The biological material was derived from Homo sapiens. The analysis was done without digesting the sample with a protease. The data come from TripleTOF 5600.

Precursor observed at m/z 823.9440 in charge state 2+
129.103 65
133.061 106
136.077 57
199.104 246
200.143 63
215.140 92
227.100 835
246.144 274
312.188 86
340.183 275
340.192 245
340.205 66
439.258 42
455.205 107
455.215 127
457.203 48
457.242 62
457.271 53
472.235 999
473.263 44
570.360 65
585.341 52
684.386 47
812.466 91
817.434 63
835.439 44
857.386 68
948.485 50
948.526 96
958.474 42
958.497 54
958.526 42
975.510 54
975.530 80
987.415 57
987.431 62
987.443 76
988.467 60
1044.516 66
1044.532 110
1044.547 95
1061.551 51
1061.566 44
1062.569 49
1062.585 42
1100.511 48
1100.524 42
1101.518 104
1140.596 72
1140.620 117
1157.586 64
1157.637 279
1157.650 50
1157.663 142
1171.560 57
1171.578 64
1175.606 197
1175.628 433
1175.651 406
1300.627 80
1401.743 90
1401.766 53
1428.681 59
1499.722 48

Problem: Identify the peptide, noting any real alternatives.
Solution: NLKTLNQYSIPEIN
Match confidence: 99%

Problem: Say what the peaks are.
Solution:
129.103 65 ?
133.061 106 y1
136.077 57 imm Y
199.104 246 ?
200.143 63 a2
215.140 92 ?
227.100 835 ?
246.144 274 y2
312.188 86 ?
340.183 275 ?
340.192 245 ?
340.205 66 ?
439.258 42 b4-H2O
455.205 107 ?
455.215 127 y4-NH3
457.203 48 ?
457.242 62 int TLNQ
457.271 53 b4
472.235 999 y4
473.263 44 ?
570.360 65 b5
585.341 52 ?
684.386 47 ?
812.466 91 b7
817.434 63 ?
835.439 44 ?
857.386 68 ?
948.485 50 ?
948.526 96 ?
958.474 42 ?
958.497 54 b8-NH3
958.526 42 ?
975.510 54 ?
975.530 80 b8
987.415 57 ?
987.431 62 ?
987.443 76 ?
988.467 60 ?
1044.516 66 ?
1044.532 110 ?
1044.547 95 b9-H2O
1061.551 51 ?
1061.566 44 ?
1062.569 49 b9
1062.585 42 ?
1100.511 48 ?
1100.524 42 ?
1101.518 104 ?
1140.596 72 ?
1140.620 117 ?
1157.586 64 ?
1157.637 279 b10-H2O
1157.650 50 ?
1157.663 142 ?
1171.560 57 ?
1171.578 64 ?
1175.606 197 ?
1175.628 433 ?
1175.651 406 b10
1300.627 80 ?
1401.743 90 b12
1401.766 53 ?
1428.681 59 ?
1499.722 48 ?

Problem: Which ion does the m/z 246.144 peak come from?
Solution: Peak at m/z 246.144, assigned y2: the last 2 residues (IN), charge 1+.

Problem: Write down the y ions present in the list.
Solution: y1, y2 and y4.

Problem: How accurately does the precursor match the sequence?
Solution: m/z calculated: 823.9410. Resulting error: +3.6 ppm.

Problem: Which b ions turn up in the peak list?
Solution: b4, b5, b7, b8, b9, b10 and b12.